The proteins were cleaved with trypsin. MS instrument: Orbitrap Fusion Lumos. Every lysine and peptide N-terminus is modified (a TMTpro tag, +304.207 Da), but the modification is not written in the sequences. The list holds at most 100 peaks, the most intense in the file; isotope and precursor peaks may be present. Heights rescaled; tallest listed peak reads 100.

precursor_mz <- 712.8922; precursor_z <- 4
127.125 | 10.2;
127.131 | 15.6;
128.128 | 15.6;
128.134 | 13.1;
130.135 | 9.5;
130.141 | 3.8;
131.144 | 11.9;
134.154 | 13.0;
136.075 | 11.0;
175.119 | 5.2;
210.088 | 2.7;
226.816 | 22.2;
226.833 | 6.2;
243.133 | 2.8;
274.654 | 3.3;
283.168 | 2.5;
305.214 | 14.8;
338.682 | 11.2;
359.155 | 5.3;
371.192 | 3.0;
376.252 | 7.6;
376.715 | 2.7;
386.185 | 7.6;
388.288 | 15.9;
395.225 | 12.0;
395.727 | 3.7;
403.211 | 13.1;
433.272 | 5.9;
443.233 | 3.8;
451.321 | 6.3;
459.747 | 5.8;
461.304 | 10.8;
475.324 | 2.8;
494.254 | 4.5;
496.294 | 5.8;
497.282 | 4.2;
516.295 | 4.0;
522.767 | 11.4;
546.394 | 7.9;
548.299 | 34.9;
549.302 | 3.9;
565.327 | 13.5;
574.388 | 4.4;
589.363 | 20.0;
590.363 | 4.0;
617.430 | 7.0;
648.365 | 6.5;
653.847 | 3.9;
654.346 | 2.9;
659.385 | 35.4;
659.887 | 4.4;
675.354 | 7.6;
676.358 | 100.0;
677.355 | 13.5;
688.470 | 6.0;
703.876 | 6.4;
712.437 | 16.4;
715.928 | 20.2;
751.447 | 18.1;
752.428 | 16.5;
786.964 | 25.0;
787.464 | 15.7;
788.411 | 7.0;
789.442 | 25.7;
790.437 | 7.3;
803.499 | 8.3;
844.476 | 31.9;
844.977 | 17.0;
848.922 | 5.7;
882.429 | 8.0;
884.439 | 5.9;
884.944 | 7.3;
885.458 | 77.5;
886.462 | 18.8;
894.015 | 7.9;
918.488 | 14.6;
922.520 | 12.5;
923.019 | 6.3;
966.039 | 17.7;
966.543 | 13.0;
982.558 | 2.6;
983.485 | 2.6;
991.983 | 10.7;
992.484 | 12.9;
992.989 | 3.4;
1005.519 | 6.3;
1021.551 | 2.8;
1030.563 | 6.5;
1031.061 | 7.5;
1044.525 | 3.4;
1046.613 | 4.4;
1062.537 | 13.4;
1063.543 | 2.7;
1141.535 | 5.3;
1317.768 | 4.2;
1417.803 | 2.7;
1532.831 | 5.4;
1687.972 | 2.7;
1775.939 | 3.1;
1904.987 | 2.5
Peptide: AGDQIQ[Deamidated]SGVDAAIKPGNTLPMR (high, 99%)
Modified residues: deamidation on Q6; Chemical formula: C110[13C]14H208N30[15N]4O39S; Theoretical neutral mass: 2847.5410 Da; Precursor error: -0.4 ppm; Intensity explained: 68%; Bonds covered: 18 of 21; Neutral mass: 2847.540 Da
Peak labels:
y1	175.119
y3	403.211
y4	516.295
y7	788.411
y8	885.458
y8(2+)	443.233
y9	1317.768
y9(2+)	659.385
y10(2+)	715.928
y11(2+)	751.447
y12(2+)	786.964
y13(2+)	844.476
y14(2+)	894.015
y15(2+)	922.520
y16(2+)	966.039
y17(2+)	1030.563
b1	376.252
b2	433.272
b3	548.299
b4	676.358
b5	789.442
b6	918.488
b7	1005.519
b8	1062.537
b14(2+)	982.558
y3-NH3	386.185
y17-H2O(2+)	1021.551
b8-H2O	1044.525
a4	648.365
int(IQ[Deamidated])	243.133
int(SGVD)	359.155
int(QIQ[Deamidated])	371.192
int(IK)	546.394
int(AIK)	617.430
int(AAIK)	688.470
tag ion	305.214
reporter	127.125
reporter	127.131
reporter	128.128
reporter	128.134
reporter	130.135
reporter	130.141
reporter	131.144
reporter	134.154
b3 isotope	549.302
y9(2+) isotope	659.887
y12(2+) isotope	787.464
y13(2+) isotope	844.977
y8 isotope	886.462
y15(2+) isotope	923.019
y16(2+) isotope	966.543
y17(2+) isotope	1031.061
b8 isotope	1063.543